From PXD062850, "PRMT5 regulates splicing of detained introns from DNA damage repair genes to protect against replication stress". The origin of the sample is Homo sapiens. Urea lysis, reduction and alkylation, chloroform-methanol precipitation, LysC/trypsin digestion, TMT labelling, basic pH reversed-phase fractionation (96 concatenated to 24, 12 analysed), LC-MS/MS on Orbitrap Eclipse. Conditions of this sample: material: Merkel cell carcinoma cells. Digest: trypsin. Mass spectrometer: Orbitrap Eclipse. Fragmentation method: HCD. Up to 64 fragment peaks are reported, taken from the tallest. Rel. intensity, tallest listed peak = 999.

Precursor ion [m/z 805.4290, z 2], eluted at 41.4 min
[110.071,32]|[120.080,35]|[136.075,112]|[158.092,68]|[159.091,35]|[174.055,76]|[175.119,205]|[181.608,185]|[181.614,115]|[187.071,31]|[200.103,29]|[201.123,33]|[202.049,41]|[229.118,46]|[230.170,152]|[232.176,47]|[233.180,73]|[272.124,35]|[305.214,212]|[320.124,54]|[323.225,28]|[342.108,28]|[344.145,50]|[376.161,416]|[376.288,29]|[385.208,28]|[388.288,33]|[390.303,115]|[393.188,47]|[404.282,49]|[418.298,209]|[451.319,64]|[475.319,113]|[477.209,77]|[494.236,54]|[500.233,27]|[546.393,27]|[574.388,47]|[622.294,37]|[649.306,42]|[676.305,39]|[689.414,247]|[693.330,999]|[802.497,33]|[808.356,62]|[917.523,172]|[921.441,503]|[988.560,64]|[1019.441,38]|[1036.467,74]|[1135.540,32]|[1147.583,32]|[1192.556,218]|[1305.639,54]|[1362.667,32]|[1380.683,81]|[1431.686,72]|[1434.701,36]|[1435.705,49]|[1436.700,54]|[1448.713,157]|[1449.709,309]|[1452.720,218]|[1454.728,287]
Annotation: 158.092 [y1-NH3], 159.091 [W immonium], 175.119 [y1], 187.071 [int. DA], 200.103 [int. AQ], 201.123 [int. DL-CO], 229.118 [int. DL], 272.124 [int. GVD], 305.214 [intact tag], 320.124 [int. TW(diox)], 344.145 [int. DLD], 376.161 [y2-NH3], 385.208 [int. GVDL], 390.303 [a1], 393.188 [y2], 418.298 [b1], 475.319 [b2], 477.209 [y3-NH3], 494.236 [y3], 546.393 [a3], 574.388 [b3], 622.294 [y4], 676.305 [y5-NH3], 689.414 [b4], 693.330 [y5], 802.497 [b5], 808.356 [y6], 917.523 [b6], 921.441 [y7], 988.560 [b7], 1019.441 [y8-NH3], 1036.467 [y8], 1135.540 [y9], 1192.556 [y10]
Best match: (tmtpro)-LGVDLDAQTW(diox)R - fairly high
Modified residues: a TMTpro tag on the N-terminus and dioxidation on W10
Calculated monoisotopic mass: 1608.8432 Da
Matched intensity: 64%
Measured neutral mass: 1608.843 Da
Order not shown by the fragments: none